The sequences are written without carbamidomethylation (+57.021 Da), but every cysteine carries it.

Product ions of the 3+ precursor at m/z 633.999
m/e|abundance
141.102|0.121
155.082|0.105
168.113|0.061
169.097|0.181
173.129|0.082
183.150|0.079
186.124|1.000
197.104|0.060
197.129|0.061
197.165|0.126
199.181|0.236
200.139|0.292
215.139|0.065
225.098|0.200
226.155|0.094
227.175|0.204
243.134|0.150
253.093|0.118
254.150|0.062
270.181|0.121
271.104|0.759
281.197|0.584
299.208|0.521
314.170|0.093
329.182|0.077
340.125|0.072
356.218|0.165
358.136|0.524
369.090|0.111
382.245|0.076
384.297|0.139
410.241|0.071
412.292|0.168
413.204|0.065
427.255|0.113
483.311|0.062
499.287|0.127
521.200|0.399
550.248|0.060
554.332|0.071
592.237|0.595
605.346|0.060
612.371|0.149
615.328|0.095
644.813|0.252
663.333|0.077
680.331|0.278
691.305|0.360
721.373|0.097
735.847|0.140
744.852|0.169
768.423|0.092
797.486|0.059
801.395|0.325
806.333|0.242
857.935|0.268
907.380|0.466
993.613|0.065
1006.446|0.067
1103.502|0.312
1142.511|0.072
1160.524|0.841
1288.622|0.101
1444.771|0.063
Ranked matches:
  GKLLEAKGPVTDVAYSHD - secure, 99%
PTMs: none
Theoretical neutral mass: 1898.9738 Da
Bonds covered: 15 of 17
Taxon: Mus musculus
Residues whose order the peaks leave open: G1-K2, H17-D18
Peak labels:
- b_3-H2O++, 141.10
- int(GP), 155.08
- b_2-H2O, 168.11
- b_2-NH3, 169.10
- b_2, 186.12
- int(SH-CO), 197.10
- int(PV), 197.13
- int(LL-CO), 199.18
- int(AK), 200.14
- int(LE-CO), 215.14
- int(SH), 225.10
- int(LL), 227.18
- int(LE), 243.13
- y_2-H2O, 253.09
- int(GPV), 254.15
- y_2, 271.10
- b_3-H2O, 281.20
- b_3, 299.21
- int(LEA), 314.17
- int(EAK), 329.18
- y_3-H2O, 340.13
- int(LLE), 356.22
- y_3, 358.14
- int(KGPV), 382.25
- a_4, 384.30
- b_4, 412.29
- int(PVTD), 413.20
- int(LLEA), 427.26
- y_4, 521.20
- y_5, 592.24
- b_12++, 605.35
- b_6, 612.37
- y_12++, 644.81
- y_13++, 680.33
- y_6, 691.31
- y_14-H2O++, 735.85
- y_14++, 744.85
- b_8, 797.49
- y_15++, 801.40
- y_7, 806.33
- y_16++, 857.94
- y_8, 907.38
- b_10, 993.61
- y_9, 1006.45
- y_10, 1103.50
- y_11-H2O, 1142.51
- y_11, 1160.52
- y_12, 1288.62

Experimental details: The peptides were measured without protease digestion. Recorded on Q Exactive.